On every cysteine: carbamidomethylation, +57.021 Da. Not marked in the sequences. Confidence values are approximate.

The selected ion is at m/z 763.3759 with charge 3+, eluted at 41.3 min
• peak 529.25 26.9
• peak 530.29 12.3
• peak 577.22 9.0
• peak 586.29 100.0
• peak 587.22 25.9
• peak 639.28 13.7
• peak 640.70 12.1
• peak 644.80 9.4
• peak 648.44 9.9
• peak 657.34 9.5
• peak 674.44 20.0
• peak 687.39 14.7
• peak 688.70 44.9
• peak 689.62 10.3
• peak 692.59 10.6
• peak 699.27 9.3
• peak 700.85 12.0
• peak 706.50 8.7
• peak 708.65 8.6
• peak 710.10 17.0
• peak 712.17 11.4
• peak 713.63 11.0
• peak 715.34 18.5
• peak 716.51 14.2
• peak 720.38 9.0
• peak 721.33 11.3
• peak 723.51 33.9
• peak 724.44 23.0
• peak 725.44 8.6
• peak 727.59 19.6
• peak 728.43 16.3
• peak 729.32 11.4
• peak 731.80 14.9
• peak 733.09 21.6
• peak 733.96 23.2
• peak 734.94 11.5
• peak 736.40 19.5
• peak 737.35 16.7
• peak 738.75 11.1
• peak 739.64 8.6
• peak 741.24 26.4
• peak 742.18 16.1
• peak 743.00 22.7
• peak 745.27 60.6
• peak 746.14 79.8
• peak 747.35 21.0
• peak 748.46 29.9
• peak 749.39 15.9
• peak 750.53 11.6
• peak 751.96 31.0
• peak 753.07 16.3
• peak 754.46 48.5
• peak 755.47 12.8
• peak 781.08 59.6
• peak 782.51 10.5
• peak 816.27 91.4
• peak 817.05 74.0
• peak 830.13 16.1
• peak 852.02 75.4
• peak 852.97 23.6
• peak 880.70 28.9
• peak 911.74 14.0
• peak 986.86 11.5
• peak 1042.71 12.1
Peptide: GAAGPGGAGGGAGPGAAAAAAAAAAGPGAER
Confidence: 90%
Theoretical neutral mass: 2287.1054 Da | Matched intensity: 37% | Bonds covered: 7 of 30 | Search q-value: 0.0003 | Protein's organism: Canis lupus | Neutral mass: 2287.106 Da
Peak identities: 529.25: y_5, 530.29: y_5 13C, 586.29: y_6, 587.22: y_6 13C, 657.34: y_7, 674.44: b_20 2+, 745.27: b_22 2+, 754.46: y_19 2+, 781.08: b_23 2+, 816.27: b_24 2+, 852.02: b_25 2+, 880.70: b_26 2+

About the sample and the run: Sample species: Canis lupus familiaris. The peptides come from proteins digested with trypsin. MS instrument: LTQ Orbitrap Elite | fragmentation: CID. Fragment masses are of low resolution, good to about 0.5 m/z.